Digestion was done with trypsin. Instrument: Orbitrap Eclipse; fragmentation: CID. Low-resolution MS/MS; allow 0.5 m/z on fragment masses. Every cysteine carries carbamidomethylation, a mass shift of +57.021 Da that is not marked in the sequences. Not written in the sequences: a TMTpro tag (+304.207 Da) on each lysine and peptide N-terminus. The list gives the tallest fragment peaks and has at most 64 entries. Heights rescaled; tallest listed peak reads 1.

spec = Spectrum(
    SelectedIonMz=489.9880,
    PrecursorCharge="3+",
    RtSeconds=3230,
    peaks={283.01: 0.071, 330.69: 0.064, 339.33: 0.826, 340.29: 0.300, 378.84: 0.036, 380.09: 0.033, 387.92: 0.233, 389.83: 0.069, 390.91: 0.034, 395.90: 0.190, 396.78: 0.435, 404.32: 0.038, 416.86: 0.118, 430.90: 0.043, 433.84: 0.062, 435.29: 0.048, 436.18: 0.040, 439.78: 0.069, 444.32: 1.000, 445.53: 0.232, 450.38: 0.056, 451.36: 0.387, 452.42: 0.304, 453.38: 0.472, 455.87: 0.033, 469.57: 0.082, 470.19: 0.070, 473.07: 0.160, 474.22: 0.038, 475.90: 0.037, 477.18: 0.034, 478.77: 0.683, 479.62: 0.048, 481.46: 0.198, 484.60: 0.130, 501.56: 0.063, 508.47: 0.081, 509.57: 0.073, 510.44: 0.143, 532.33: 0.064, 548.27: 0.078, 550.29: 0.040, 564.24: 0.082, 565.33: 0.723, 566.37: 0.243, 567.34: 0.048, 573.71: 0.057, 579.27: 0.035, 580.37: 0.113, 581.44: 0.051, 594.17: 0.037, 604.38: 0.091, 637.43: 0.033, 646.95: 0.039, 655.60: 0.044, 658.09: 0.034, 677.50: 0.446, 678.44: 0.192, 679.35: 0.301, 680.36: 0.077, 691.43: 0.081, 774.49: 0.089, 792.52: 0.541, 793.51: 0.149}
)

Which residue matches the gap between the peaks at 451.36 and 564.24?
The interval measures 112.88 and matches leucine or isoleucine (L/I), residue mass 113.08.

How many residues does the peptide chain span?
Peptide length = 7 residues.

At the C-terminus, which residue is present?
Residue: lysine (K).

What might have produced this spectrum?
#1 MELIILK (almost certain, 98%)

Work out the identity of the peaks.
* 339.33 = y3 2+
* 565.33 = b2
* 677.50 = y3
* 451.36 = y1
* 566.37 = b2 isotope
* 395.90 = y4 2+
* 564.24 = y2

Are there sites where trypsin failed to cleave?
There are none.

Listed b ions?
b2.

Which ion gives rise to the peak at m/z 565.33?
m/z 565.33 is labelled b2, which refers to the first 2 residues (ME), charge 1+.

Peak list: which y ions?
y1, y2, y3 and y4.